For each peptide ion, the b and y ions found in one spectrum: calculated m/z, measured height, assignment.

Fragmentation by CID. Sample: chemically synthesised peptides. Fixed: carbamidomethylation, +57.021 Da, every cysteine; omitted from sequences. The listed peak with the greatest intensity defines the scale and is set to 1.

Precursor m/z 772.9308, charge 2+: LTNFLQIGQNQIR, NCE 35
288.203:0.040 [y2] 329.182:0.030 [b3]
416.262:0.050 [y3] 476.250:0.080 [b4]
530.305:0.200 [y4] 535.309:0.020 [y9++]
589.334:0.130 [b5] 608.844:0.010 [y10++]
658.363:0.140 [y5] 665.865:0.110 [y11++]
715.385:1.000 [y6] 716.389:0.240 [y12++]
717.393:0.210 [b6] 828.469:0.390 [y7]
830.477:0.290 [b7] 887.499:0.040 [b8]
956.527:0.460 [y8] 1015.557:0.090 [b9]
1069.611:0.200 [y9] 1129.600:0.040 [b10]
1216.680:0.040 [y10] 1257.659:0.050 [b11]
1330.723:0.010 [y11] 1370.743:0.080 [b12]

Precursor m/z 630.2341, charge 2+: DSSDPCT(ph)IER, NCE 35
203.066:0.080 [b2] 290.098:0.020 [b3]
304.162:0.230 [y2] 379.649:0.050 [y5++]
405.125:0.330 [b4] 417.246:0.100 [y3]
428.175:0.540 [y6++] 485.689:0.140 [y7++]
502.178:0.070 [b5] 529.205:0.590 [y8++]
572.721:0.320 [y9++] 598.260:0.470 [y4]
662.209:0.050 [b6] 758.290:0.050 [y5]
843.223:0.030 [b7] 855.343:1.000 [y6]
956.307:0.070 [b8] 970.370:0.190 [y7]
1057.402:0.090 [y8] 1085.349:0.040 [b9]

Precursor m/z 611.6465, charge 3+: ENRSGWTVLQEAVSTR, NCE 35
175.119:0.022 [y1] 200.601:0.022 [b3++]
244.093:0.044 [b2] 267.156:0.067 [y5++]
272.627:0.044 [b5++] 276.167:0.156 [y2]
363.199:0.667 [y3] 395.706:0.067 [y7++]
400.194:0.044 [b3] 416.191:0.067 [b7++]
452.248:0.244 [y8++] 462.267:0.578 [y4]
465.725:0.222 [b8++] 487.226:0.022 [b4]
501.783:0.044 [y9++] 522.267:0.444 [b9++]
533.304:0.511 [y5] 552.306:0.133 [y10++]
586.296:0.578 [b10++] 645.346:0.089 [y11++]
650.818:0.578 [b11++] 662.347:0.578 [y6]
673.857:0.133 [y12++] 686.336:0.755 [b12++]
717.373:0.044 [y13++] 730.327:0.133 [b6]
735.870:1.000 [b13++] 779.386:0.467 [b14++]
790.405:0.622 [y7] 795.423:0.689 [y14++]
829.910:0.089 [b15++] 831.374:0.133 [b7]
852.445:0.289 [y15++] 903.489:0.267 [y8]
930.443:0.200 [b8] 1002.558:0.044 [y9]
1043.527:0.089 [b9]